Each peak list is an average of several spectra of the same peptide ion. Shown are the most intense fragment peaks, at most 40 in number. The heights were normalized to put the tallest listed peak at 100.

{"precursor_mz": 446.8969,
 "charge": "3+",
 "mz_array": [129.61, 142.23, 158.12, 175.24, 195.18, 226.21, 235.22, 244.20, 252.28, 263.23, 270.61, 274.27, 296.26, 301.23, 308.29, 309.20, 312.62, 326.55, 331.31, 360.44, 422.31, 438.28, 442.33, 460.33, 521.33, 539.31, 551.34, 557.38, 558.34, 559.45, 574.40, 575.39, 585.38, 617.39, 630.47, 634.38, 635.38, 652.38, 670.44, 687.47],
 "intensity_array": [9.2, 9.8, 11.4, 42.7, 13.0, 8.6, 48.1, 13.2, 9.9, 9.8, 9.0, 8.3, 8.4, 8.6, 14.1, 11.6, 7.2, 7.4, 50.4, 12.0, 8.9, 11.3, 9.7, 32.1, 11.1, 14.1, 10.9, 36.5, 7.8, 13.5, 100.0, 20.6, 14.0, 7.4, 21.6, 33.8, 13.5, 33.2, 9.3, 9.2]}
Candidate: LGHNETINEGVR - 0.99
Modifications: none; Elemental formula: C55H91N19O20; Calculated mass: 1337.6688 Da; Cleavages seen: 9 of 11; Order taken from the database: L1-H3
Labelled peaks: {"y1": 175.24, "y2": 274.27, "y3": 331.31, "y4": 460.33, "y5": 574.40, "y6": 687.47, "b3": 308.29, "b4": 422.31, "b5": 551.34, "b6": 652.38, "b6^2": 326.55, "y4-H2O": 442.33, "y5-NH3": 557.38, "y6-NH3": 670.44, "b6-H2O": 634.38, "y5-NH3 13C": 558.34, "y5 13C": 575.39, "b6-H2O 13C": 635.38}

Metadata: The origin of the sample is Zea mays. The fragments were produced by HCD. MS2 resolution: low (0.5 m/z tolerance).